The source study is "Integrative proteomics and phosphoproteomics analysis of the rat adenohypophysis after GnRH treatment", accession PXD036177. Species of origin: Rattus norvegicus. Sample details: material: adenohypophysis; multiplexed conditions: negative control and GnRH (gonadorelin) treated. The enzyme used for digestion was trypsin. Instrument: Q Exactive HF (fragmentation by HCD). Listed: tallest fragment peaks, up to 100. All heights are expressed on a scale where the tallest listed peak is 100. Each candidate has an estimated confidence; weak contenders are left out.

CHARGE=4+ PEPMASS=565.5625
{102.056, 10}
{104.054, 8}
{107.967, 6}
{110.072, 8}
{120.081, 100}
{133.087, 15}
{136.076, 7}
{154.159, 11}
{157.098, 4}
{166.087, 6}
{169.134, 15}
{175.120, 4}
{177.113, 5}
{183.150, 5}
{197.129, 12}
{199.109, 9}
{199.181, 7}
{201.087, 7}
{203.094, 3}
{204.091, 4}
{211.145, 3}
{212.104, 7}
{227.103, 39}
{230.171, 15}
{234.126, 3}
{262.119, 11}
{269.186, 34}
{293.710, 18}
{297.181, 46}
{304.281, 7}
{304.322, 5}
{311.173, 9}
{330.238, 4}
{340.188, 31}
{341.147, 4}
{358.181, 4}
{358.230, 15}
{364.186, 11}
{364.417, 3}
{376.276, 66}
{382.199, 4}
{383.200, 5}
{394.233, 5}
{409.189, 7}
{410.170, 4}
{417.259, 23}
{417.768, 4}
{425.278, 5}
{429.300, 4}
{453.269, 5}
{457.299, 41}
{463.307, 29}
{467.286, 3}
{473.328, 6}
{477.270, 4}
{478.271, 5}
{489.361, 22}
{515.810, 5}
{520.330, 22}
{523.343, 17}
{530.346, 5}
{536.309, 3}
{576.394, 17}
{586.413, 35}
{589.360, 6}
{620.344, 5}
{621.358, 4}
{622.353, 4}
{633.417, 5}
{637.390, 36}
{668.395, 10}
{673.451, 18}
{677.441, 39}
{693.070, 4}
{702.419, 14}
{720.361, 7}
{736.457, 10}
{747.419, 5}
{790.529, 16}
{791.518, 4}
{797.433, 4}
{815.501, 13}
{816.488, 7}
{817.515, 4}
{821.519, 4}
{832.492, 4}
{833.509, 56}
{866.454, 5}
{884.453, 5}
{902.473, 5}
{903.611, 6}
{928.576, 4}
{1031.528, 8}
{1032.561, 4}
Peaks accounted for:
Imm-F	120.08
y1	376.28
b2	457.30
y3	586.41
y2	489.36
y4	673.45
y3++	293.71
b1	358.23
cleaved tag	230.17
Imm-E	102.06
b4	668.40
int VPN	311.17
b7	1031.53
int FFN	409.19
b6-H2O	866.45
b5	797.43
a2	429.30
int PNE	341.15
a1	330.24
Candidate sequences: {"(tmt)-QVPNESFFNFFSPLK(tmt)": "99%"}
Modified residues: a TMT 6/10/11-plex tag on the N-terminus and a TMT 6/10/11-plex tag on K15
Molecular formula: C103[13C]8H161N21[15N]2O27
Precursor error: +3.0 ppm
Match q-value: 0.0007
Protein match: Nucleosome assembly protein 1-like 4 (Nap1l4, Q5U2Z3)
Location: 283-297
Organism: Rattus norvegicus
Observed mass: 2258.221 Da
Stretches of unproven order: P3-N4, S6-F7, F8-F11